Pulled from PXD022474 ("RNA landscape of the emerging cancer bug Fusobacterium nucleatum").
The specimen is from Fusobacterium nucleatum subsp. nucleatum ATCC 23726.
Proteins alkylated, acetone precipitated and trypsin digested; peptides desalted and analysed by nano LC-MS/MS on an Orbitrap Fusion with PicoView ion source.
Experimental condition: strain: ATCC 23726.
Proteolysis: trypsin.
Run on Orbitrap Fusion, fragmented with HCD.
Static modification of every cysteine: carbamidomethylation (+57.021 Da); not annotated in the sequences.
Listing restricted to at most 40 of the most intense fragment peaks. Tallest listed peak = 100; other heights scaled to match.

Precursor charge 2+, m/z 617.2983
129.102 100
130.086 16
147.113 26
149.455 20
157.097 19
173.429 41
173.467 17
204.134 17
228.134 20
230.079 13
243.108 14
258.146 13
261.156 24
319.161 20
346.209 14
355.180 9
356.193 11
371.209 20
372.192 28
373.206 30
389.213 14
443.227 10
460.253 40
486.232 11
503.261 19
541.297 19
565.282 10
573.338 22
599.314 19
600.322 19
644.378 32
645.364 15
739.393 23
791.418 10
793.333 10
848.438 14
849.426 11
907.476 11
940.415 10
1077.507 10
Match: GVNDGM[+15.9949]AINAQK (prob. 99%)
Modified residues: oxidation on M6
Molecular formula: C49H84N16O19S
Theoretical neutral mass: 1232.5819 Da
Matched intensity: 45%
Source protein: M18 family aminopeptidase (HMPREF0397_1392, D5RDV7)
Neutral mass: 1232.582 Da
Peak assignments:
- 129.102: a2
- 130.086: y1-NH3
- 147.113: y1
- 157.097: b2
- 228.134: IN internal
- 230.079: ND internal
- 258.146: y2-NH3
- 346.209: y3
- 443.227: y4-NH3
- 460.253: y4
- 573.338: y5
- 644.378: y6
- 791.418: y7
- 848.438: y8
- 1077.507: y10